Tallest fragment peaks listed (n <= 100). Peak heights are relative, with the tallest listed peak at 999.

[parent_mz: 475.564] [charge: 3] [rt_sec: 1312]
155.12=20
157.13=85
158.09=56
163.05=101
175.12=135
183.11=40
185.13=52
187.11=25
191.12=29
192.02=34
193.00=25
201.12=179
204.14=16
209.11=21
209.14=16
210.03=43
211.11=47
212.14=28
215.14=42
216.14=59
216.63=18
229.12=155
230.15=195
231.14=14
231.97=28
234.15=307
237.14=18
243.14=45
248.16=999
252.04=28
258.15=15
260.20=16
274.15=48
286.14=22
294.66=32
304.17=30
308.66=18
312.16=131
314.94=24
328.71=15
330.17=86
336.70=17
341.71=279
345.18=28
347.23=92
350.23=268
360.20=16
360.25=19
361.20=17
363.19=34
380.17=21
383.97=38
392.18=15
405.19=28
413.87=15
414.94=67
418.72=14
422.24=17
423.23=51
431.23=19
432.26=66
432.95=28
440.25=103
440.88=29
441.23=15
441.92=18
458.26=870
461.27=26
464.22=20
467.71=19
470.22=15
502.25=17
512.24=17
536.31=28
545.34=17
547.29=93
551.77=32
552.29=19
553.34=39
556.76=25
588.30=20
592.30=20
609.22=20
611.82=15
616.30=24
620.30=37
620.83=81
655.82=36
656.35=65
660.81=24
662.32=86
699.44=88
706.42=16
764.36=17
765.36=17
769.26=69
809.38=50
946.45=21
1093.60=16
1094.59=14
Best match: NAH[Carbamidomethyl]VHFDDKER [very low] / NAHVH[Carbamidomethyl]FDDKER [very low]
The peaks do not settle the modification site.
Neutral mass: 1423.670 Da
Peak identities (top candidate):
158.09,a2+
175.12,y1+
216.63,y3++
274.15,y4++
304.17,y2+
308.66,b5++
380.17,b3+
405.19,y6++
413.87,y9+++
432.26,y3+
547.29,y4+
588.30,a5+
616.30,b5+
620.30,y9++
655.82,y10++
662.32,y5+
809.38,y6+
946.45,y7+

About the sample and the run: Sample origin: Bombyx mori. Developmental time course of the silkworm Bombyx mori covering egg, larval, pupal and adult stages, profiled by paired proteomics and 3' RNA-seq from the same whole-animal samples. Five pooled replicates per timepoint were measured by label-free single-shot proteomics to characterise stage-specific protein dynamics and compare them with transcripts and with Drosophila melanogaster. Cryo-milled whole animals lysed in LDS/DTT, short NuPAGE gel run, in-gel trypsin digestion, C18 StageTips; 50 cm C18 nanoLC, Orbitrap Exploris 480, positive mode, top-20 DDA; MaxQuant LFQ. Protein digestion was performed with trypsin. Spectra from Orbitrap Exploris 480, fragmentation method HCD.